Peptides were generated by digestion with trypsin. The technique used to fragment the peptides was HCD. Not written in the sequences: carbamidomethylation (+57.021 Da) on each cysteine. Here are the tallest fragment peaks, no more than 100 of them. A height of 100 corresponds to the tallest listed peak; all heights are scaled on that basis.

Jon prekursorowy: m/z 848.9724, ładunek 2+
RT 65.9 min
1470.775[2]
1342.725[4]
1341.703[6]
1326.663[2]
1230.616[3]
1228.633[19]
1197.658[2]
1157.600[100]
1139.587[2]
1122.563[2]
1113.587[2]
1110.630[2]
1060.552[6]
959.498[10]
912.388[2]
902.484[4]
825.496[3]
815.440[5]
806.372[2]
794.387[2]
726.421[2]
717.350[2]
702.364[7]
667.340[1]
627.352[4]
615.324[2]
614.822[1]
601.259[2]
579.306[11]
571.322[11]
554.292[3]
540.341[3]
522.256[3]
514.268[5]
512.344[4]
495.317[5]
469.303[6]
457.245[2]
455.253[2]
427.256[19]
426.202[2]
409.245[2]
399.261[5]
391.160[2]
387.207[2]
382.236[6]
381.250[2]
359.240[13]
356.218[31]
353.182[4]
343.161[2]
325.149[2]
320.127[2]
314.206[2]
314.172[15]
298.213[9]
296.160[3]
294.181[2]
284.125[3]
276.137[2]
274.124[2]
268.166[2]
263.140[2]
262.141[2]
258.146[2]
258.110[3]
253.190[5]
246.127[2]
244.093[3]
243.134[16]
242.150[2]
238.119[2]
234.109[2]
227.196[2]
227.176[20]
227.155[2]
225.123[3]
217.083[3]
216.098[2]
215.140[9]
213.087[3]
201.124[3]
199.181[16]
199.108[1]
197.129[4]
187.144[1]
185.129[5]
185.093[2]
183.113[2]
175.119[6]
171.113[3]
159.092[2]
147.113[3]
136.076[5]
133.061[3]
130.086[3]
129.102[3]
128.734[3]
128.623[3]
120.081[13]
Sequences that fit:
* LLELAPTGSIMPDALR (prob. 0.99)
Modified residues: none | Chemical formula: C75H129N19O23S | Explained intensity: 69% | Bonds covered: 12 of 15
Assignments:
171.11 PT-CO internal
175.12 y1
183.11 SI-H2O internal
185.09 PD-CO internal
185.13 LA internal
199.11 PT internal
199.18 a2
201.12 SI internal
213.09 PD internal
215.14 LE-CO internal
225.12 LE-H2O internal
227.18 b2
243.13 LE internal
258.15 GSI internal
284.13 PDA internal
296.16 ELA-H2O internal
314.17 ELA internal
343.16 PTGS internal
356.22 b3
359.24 y3
427.26 LELA internal
457.25 y4-NH3
469.30 b4
512.34 a5
522.26 y10-NH3^2
540.34 b5
554.29 y5-NH3
571.32 y5
579.31 y11^2
614.82 y12^2
615.32 y12^2 iso1
702.36 y6
815.44 y7
902.48 y8
959.50 y9
1060.55 y10
1139.59 y11-H2O
1157.60 y11
1228.63 y12
1341.70 y13
1470.78 y14